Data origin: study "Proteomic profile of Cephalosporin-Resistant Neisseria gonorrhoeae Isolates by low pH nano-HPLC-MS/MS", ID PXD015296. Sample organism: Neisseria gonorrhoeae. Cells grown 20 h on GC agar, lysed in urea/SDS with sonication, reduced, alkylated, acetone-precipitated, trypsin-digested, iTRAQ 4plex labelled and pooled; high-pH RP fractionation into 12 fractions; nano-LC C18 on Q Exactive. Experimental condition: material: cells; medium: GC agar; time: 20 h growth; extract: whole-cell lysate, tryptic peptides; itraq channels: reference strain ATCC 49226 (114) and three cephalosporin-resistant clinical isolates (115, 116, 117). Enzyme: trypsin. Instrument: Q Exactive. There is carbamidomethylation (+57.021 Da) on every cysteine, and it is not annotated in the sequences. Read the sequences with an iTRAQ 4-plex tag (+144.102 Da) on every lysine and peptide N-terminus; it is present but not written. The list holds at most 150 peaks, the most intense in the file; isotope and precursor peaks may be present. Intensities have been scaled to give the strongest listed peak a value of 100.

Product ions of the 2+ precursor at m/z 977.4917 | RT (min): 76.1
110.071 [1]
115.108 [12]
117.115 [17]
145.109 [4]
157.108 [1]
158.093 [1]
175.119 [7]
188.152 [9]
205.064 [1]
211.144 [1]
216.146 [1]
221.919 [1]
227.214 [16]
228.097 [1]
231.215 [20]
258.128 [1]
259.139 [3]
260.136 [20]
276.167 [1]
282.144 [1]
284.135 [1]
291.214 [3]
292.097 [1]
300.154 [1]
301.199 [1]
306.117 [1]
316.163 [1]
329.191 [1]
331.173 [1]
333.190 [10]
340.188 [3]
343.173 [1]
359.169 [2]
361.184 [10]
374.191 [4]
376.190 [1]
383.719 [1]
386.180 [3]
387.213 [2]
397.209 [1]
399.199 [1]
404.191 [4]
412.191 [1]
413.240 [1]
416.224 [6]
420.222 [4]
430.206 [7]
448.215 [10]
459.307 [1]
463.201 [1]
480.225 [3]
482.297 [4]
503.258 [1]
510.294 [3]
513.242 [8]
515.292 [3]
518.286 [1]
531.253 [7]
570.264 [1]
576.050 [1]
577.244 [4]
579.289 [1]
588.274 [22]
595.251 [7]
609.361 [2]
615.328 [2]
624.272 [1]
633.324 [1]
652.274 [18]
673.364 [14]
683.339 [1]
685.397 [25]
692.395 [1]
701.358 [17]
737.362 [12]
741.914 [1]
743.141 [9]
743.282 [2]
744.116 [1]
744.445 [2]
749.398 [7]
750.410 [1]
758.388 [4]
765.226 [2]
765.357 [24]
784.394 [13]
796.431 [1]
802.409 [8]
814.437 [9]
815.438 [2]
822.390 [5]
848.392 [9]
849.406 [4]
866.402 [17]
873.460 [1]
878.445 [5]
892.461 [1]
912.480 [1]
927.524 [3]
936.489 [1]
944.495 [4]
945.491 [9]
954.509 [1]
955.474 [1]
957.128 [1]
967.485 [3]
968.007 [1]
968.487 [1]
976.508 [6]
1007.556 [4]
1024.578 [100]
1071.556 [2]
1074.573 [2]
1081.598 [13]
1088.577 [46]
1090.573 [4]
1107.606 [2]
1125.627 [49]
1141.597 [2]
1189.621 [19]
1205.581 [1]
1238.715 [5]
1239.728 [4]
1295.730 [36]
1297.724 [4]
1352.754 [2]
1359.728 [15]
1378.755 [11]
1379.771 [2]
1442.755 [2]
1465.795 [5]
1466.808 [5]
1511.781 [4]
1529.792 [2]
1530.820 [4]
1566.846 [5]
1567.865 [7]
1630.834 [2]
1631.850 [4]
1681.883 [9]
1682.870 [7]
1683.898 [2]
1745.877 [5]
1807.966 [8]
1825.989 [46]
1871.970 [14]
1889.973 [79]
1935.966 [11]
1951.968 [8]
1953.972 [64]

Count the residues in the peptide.
17 residues.

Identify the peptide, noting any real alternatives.
DTSM[+15.9949]GLTPLEGLVM[+15.9949]GTR
Certainty: 99%

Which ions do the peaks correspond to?
y10-CH4SO (1024.578); p (1953.972); y11-CH4SO (1125.627); y10 (1088.577); y13-CH4SO (1295.730); y7-CH4SO (685.397); b6 (765.357); b5-CH4SO (588.274); b1 (260.136); y11 (1189.621); b5 (652.274); b7 (866.402); b6-CH4SO (701.358); tag reporter (117.115); y13 (1359.728); a6 (737.362); tag reporter (115.108); y3 (333.190); b2 (361.184); b3 (448.215); p-CH4SO++ (945.491); b7-H2O (848.392); y8-CH4SO (814.437); b7-CH4SO (802.409); y7 (749.398); y1 (175.119); b3-H2O (430.206); b4 (595.251); b4-CH4SO (531.253); y4-CH4SO (416.224); y8 (878.445); y12-CH4SO (1238.715); y12-CH4SO M+1 (1239.728); b4-H2O (577.244); a3 (420.222); whole tag (145.109); int PLEGL (510.294); y5-CH4SO (515.292); y2-NH3 (259.139); int PLE (340.188); y9-CH4SO (927.524); y4 (480.225); y15-CH4SO (1529.792); int PLEGLV (609.361); y8-CH4SO M+1 (815.438); y10-NH3 (1071.556); b10 (1205.581); int LEG-H2O (282.144); int PLEG (397.209); y1-NH3 (158.093); y2 (276.167); b2-H2O (343.173); int LEG (300.154); y5 (579.289); y4-NH3 (463.201); int SM[+15.9949]G (292.097); int LEGL (413.240); y1-H2O (157.108); y3-NH3 (316.163)